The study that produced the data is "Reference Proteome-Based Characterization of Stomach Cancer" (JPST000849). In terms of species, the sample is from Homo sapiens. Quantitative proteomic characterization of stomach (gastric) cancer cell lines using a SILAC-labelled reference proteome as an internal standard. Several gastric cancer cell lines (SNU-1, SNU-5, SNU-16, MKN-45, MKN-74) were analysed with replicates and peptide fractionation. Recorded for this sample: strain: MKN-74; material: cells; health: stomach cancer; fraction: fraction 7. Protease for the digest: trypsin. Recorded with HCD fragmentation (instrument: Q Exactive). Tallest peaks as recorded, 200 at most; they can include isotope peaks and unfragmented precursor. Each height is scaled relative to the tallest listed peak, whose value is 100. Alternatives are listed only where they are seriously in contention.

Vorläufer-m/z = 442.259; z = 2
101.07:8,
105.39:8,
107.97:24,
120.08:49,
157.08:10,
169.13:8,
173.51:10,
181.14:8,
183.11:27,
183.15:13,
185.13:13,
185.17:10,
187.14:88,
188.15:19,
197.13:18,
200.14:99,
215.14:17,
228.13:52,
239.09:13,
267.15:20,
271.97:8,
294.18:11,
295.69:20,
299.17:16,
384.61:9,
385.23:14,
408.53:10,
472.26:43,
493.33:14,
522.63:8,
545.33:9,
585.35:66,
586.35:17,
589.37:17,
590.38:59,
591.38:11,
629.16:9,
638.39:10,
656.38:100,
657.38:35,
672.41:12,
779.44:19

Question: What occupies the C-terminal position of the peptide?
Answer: Arginine (R).

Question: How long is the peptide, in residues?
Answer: Its length is 8 residues.

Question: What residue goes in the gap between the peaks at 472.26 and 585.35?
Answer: That is a gap of 113.09, so it matches leucine or isoleucine (L/I) (residue mass 113.08).

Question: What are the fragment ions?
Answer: 181.14 (y1 +R[+6.0201]); 385.23 (y3 +GF); 472.26 (y4 +S); 585.35 (y5 +L); 656.38 (y6 +A); 228.13 (b2 +NL); 299.17 (b3 +A); 200.14 (a2); 185.13 (LA internal); 120.08 (Imm-F); 586.35 (y5 iso1); 657.38 (y6 iso1)

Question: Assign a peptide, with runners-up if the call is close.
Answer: NLALSGFR[+6.0201]
Reliability: high, 99%

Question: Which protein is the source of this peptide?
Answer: NEDD8-activating enzyme E1 catalytic subunit (UBA3, Q8TBC4), residues 87 to 94.

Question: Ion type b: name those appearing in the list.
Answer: b2 and b3.

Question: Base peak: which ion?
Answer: You are looking at y6 at m/z 656.38, which corresponds to the last 6 residues (ALSGFR), charge 1+.